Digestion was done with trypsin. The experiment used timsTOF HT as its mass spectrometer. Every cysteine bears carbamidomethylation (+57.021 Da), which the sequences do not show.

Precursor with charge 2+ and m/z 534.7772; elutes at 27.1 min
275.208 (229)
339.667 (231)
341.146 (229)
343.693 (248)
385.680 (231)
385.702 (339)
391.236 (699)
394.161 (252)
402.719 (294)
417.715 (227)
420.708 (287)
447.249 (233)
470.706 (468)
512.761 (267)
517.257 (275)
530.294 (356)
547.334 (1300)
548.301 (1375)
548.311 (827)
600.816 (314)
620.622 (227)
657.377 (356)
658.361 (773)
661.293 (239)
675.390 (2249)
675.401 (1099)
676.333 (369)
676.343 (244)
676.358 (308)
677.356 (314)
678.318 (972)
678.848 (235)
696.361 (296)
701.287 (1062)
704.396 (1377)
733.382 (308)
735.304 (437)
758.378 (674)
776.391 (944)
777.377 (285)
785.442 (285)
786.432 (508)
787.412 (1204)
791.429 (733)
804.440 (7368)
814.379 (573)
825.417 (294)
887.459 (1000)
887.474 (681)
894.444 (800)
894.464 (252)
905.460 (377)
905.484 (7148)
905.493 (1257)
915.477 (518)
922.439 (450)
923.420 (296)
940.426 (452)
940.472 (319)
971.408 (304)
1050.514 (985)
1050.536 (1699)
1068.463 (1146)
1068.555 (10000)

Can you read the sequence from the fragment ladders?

In neutral form, the 2+ precursor at m/z 534.7772 has a mass of 1067.540 Da.

y series, C-terminal residue first, counted from water plus a proton (19.018):
y 391.236: +372.218 = a stretch of undetermined residues
y 547.334: +156.098 = R
y 675.390: +128.056 = Q
y 804.440: +129.050 = E
y 905.484: +101.044 = T
End of the y ladder to MH+: 163.06 = Y

For the b series, read from the N-terminus and start from a proton (1.007):
b 394.161: +393.154 = a stretch of undetermined residues
b 678.318: +284.157 = a gap that may be Q + R (this step gives no order)
b 922.439: +244.121 = a gap that may be F + P, or L/I + M (this step gives no order)
Last b ion to MH+ minus water: 128.10 = K

Reading, N- to C-terminus: YTEQR[gap 244.121]K (unresolved stretches are given as masses).

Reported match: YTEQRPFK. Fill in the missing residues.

The gap of 244.121 is PF, calculated 244.121.
Calculated mass 1067.540 Da; observed 1067.540 Da.

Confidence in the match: 99%
Peak identities:
391.236: y3 +PFK
547.334: y4 +R
675.390: y5 +Q
804.440: y6 +E
402.719: y6++
905.484: y7 +T
394.161: b3 +YTE
678.318: b5 +QR
339.667: b5++
922.439: b7 +PF
658.361: y5-NH3
786.432: y6-H2O
787.412: y6-NH3
887.474: y7-H2O
661.293: b5-NH3
894.444: a7